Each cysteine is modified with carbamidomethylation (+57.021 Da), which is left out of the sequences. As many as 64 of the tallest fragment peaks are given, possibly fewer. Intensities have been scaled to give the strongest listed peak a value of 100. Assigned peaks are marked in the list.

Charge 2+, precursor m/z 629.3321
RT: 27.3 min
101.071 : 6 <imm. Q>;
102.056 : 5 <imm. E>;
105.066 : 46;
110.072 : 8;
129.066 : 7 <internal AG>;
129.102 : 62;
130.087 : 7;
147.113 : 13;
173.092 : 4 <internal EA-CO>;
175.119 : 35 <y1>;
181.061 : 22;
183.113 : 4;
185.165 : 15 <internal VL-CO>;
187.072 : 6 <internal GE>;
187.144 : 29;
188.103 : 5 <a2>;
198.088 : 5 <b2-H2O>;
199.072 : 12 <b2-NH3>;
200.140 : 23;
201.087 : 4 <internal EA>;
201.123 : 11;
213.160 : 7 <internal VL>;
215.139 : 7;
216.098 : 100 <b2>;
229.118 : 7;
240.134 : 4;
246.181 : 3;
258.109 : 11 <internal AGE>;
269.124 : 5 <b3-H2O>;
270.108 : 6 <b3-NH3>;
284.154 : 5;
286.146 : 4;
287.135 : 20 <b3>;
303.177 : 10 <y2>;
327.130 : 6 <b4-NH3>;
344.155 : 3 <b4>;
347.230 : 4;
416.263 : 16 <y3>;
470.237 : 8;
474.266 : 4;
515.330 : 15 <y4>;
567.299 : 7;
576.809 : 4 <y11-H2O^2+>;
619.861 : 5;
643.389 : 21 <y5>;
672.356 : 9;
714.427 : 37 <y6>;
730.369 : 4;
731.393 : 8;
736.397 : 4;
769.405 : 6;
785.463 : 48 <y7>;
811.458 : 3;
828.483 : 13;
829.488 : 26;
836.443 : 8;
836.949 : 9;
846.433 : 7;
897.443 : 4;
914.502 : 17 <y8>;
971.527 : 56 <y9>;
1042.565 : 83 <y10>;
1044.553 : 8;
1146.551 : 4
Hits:
- SQAGEAAQVLQR | 0.99
Formula: C51H88N18O19 | Monoisotopic mass: 1256.6473 Da | Intensity explained: 59% | Backbone bonds with an ion: 10 of 11 | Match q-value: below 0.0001 | Species: Frankia alni | Observed mass: 1256.650 Da | Residues the ladder does not order: S1-Q2

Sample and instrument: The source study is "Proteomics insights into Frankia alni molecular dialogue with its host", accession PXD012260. The sample was taken from Frankia alni ACN14a. Sample details: strain: ACN14a. Proteins were proteolysed with trypsin. The spectra were recorded on Q Exactive.